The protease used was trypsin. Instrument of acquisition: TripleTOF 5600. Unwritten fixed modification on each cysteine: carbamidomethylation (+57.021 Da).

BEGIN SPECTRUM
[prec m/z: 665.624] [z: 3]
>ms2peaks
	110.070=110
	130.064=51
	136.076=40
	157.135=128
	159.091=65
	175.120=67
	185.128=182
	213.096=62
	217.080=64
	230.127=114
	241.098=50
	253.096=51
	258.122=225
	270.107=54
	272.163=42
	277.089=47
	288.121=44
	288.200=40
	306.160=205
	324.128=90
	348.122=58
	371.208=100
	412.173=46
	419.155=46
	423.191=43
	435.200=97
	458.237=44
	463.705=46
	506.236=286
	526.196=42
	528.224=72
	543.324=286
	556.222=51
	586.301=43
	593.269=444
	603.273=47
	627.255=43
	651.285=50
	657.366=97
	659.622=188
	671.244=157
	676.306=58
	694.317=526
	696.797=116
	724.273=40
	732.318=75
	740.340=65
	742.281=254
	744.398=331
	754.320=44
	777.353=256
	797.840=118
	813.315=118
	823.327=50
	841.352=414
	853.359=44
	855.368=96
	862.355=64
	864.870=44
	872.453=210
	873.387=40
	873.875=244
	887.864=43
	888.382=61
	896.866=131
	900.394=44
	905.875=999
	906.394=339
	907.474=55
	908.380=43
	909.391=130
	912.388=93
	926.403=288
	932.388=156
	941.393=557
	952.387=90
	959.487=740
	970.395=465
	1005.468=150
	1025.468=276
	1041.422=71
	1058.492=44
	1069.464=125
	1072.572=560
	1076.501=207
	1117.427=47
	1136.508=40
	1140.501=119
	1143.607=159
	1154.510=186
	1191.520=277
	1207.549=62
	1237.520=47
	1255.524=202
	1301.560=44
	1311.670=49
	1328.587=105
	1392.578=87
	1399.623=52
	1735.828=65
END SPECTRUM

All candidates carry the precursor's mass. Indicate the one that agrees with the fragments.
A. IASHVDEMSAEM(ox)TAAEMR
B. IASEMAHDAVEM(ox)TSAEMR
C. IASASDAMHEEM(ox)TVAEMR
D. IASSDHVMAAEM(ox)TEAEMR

Choose B, IASEMAHDAVEM(ox)TSAEMR. A count of matched b and y ions gives 9 for A, 29 for B, 9 for C and 9 for D.

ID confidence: 0.99
Marked peaks: 905.875 -> y16²⁺; 941.393 -> y17²⁺; 694.317 -> y6; 970.395 -> y8; 593.269 -> y5; 841.352 -> y7; 906.394 -> y8-CH4SO; 926.403 -> b9; 506.236 -> y4; 1025.468 -> b10; 777.353 -> y7-CH4SO; 873.875 -> y16-CH4SO²⁺; 1076.501 -> y10-CH4SO; 306.160 -> y2; 1255.524 -> y11; 659.622 -> precursor-H2O³⁺; 1154.510 -> b11; 185.128 -> b2; 932.388 -> y17-H2O²⁺; 1005.468 -> y9-CH4SO; 896.866 -> y16-H2O²⁺; 909.391 -> y17-CH4SO²⁺; 157.135 -> a2; 1069.464 -> y9; 1140.501 -> y10; 797.840 -> y14²⁺; 696.797 -> y12²⁺; 110.070 -> immonium H; 1328.587 -> y12-CH4SO; 435.200 -> y3; 855.368 -> b8; 324.128 -> internal-AHD; 952.387 -> y8-H2O; 1392.578 -> y12; 732.318 -> y13²⁺; 175.120 -> y1; 740.340 -> b7; 217.080 -> internal-SE; 862.355 -> y15²⁺; 348.122 -> internal-SEM; 676.306 -> y6-H2O; 1399.623 -> y13-CH4SO; 651.285 -> b12²⁺; 603.273 -> b6; 1237.520 -> y11-H2O; 412.173 -> y7-H2O²⁺; 463.705 -> b9²⁺; 1301.560 -> b12; 853.359 -> y15-H2O²⁺; 908.380 -> b9-H2O; 272.163 -> b3; 1136.508 -> b11-H2O